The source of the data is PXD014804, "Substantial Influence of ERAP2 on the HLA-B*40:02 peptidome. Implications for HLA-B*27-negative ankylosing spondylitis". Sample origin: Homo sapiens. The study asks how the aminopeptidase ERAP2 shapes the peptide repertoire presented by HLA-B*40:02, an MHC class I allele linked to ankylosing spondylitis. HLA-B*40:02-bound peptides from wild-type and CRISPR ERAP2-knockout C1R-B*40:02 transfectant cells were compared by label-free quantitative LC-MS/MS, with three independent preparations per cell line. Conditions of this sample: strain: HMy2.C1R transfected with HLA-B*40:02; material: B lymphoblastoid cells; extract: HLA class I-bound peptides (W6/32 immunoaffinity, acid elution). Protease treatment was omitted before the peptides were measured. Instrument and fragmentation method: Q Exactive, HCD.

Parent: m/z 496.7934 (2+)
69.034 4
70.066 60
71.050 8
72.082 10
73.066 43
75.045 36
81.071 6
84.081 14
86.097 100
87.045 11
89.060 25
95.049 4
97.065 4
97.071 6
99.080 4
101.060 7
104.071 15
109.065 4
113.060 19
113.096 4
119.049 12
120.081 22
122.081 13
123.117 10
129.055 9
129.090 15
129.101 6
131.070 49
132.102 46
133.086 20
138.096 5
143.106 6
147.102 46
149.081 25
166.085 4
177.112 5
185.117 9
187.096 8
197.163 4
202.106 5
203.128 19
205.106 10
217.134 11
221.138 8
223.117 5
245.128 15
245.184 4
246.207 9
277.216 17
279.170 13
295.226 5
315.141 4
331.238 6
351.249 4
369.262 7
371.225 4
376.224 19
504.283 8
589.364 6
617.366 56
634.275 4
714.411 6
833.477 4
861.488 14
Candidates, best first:
1) VEKFLPFL, less likely
2) KEFVLPFL, less likely
Labelled peaks under the best match:
* 132.102 = y1+
* 279.170 = y2+
* 376.224 = y3+
* 504.283 = b4+
* 617.366 = b5+
* 861.488 = b7+
* 70.066 = immonium P
* 72.082 = immonium V
* 84.081 = immonium K-NH3
* 86.097 = immonium L/I
* 120.081 = immonium F